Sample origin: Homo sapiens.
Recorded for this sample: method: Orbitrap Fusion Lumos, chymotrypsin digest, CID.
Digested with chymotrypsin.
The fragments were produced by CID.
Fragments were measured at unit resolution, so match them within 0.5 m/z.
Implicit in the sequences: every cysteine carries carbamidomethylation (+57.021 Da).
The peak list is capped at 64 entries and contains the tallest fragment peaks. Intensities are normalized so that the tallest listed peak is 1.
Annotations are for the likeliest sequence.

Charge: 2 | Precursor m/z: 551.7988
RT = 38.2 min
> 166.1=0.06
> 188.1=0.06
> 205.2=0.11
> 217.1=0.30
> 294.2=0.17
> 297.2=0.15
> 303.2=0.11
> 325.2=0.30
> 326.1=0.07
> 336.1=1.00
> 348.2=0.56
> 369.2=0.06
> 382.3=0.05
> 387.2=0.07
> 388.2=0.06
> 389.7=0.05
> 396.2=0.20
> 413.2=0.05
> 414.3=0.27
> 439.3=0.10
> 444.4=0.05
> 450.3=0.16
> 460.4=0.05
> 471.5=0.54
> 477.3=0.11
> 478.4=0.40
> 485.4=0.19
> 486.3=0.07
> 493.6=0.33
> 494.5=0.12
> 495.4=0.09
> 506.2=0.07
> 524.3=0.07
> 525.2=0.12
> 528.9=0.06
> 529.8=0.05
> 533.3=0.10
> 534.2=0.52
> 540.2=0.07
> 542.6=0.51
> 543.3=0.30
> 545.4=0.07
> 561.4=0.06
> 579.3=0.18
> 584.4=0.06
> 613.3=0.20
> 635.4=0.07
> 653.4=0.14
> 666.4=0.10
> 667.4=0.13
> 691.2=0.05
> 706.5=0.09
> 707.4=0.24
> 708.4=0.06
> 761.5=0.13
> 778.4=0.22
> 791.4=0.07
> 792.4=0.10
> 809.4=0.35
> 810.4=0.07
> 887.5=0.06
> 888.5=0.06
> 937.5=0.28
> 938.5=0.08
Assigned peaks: 166.1 y1+ +F | 294.2 y2+ +K | 450.3 y4+ +GV | 579.3 y5+ +E | 707.4 y6+ +K | 778.4 y7+ +A | 439.3 y8++ +V | 325.2 b3+ +[Gln->pyro-Glu]-QNV | 396.2 b4+ +A | 524.3 b5+ +K | 653.4 b6+ +E | 809.4 b8+ +GV | 937.5 b9+ +K | 561.4 y5-H2O+ | 761.5 y7-NH3+ | 506.2 b5-H2O+ | 635.4 b6-H2O+ | 791.4 b8-H2O+ | 792.4 b8-NH3+ | 297.2 a3+ | 542.6 precursor-H2O++ | 708.4 y6+ isotope | 810.4 b8+ isotope | 938.5 b9+ isotope
Plausible peptides:
1. [Gln->pyro-Glu]-QNVAKEGVKF - 0.99
Chemical formula: C50H79N13O15; Error: +1.1 ppm; Explained intensity: 36%; Measured neutral mass: 1101.583 Da; Order taken from the database: Q1-N2, G7-V8